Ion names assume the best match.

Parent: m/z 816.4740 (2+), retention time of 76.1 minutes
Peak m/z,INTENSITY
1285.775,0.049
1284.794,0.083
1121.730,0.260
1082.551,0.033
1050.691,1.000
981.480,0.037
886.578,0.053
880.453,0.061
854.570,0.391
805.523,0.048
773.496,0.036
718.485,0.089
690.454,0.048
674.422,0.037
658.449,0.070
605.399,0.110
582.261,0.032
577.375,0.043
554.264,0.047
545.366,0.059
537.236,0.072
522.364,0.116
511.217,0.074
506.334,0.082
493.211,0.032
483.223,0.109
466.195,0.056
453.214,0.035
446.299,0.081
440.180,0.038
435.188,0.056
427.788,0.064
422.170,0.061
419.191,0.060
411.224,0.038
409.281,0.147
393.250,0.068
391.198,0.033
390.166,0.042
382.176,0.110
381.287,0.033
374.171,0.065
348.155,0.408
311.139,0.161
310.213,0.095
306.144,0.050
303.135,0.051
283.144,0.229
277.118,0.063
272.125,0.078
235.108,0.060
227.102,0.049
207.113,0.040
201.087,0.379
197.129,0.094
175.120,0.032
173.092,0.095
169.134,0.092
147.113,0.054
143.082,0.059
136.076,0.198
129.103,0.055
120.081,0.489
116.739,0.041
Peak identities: y1 +K = 147.113; y4 +LSV = 446.299; y5 +V = 545.366; y6 +L = 658.449; y8 +PV = 854.570; y8++ = 427.788; y10 +PV = 1050.691; y11 +A = 1121.730; y12 +Y = 1284.794; b2 +AE = 201.087; b3 +F = 348.155; b4 +Y = 511.217; b5 +A = 582.261; y1-H2O = 129.103; b4-H2O = 493.211; a2 = 173.092; a4 = 483.223; a5 = 554.264; int(PV-CO) = 169.134; int(PV) = 197.129; int(YA-CO) = 207.113; int(YA) = 235.108; int(EF) = 277.118; int(FY-CO) = 283.144; int(PVL) = 310.213; int(FY) = 311.139; int(FYA) = 382.176; int(PVPV) = 393.250; int(VPVL) = 409.281; int(EFY-H2O) = 422.170; int(EFY) = 440.180; int(PVPVL) = 506.334; int(PVLVL) = 522.364; int(PVPVLV) = 605.399; immonium F = 120.081; immonium Y = 136.076
Matches:
1. AEFYAPVPVLVLSVK	firm
PTMs: none; Molecular formula: C80H126N16O20; Explained intensity: 80%; Bond coverage: 9 of 14; Residues the ladder does not order: A1-E2, P6-V7, P8-V9, L12-V14

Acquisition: Taxonomy: Maribacter sp. MAR_2009_72. Recorded for this sample: strain: MAR_2009_72 (DSM 29384); material: cells; medium: HaHa_100V with 0.3 g/L casamino acids; treatment: galactose; dose: 2 g/L; time: harvest at OD600 0.25. The sample was digested using trypsin. Instrument = Q Exactive HF; fragmentation = HCD.